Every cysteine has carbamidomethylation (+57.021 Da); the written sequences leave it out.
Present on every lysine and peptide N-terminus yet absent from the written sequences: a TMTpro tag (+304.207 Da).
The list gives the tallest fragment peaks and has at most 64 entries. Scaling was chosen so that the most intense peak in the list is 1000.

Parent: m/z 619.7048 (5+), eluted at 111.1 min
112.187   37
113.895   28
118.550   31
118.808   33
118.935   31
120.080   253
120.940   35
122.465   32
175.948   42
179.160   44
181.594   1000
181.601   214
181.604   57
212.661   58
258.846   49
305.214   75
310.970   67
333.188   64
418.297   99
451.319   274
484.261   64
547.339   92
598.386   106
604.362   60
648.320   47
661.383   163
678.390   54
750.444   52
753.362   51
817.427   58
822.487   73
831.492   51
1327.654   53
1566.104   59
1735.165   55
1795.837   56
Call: IEGGS[Phospho]SNVFSMFEQTQIQEFK, very low, 30% or IEGGSS[Phospho]NVFSMFEQTQIQEFK, very low, 30% or IEGGSSNVFS[Phospho]MFEQTQIQEFK, very low, 15% or IEGGSSNVFSMFEQT[Phospho]QIQEFK, very low, 10%
Localization is not certain.
Observed mass: 3093.488 Da
Ions assigned, taking the likeliest candidate:
* 120.08 = imm(F)
* 305.21 = intact tag
* 418.30 = b1
* 451.32 = y1
* 547.34 = b2
* 598.39 = y2
* 604.36 = b3
* 661.38 = b4

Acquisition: Sample source (organism): Mus musculus. The sample: strain: Collaborative Cross strains (mixed in multiplex); material: heart; treatment: fasted 6 hours; extract: Fe-NTA phosphopeptide enrichment; multiplexed samples: male and female mice of 58 Collaborative Cross strains plus pooled reference. The digesting enzyme was trypsin. Precursors were fragmented using HCD.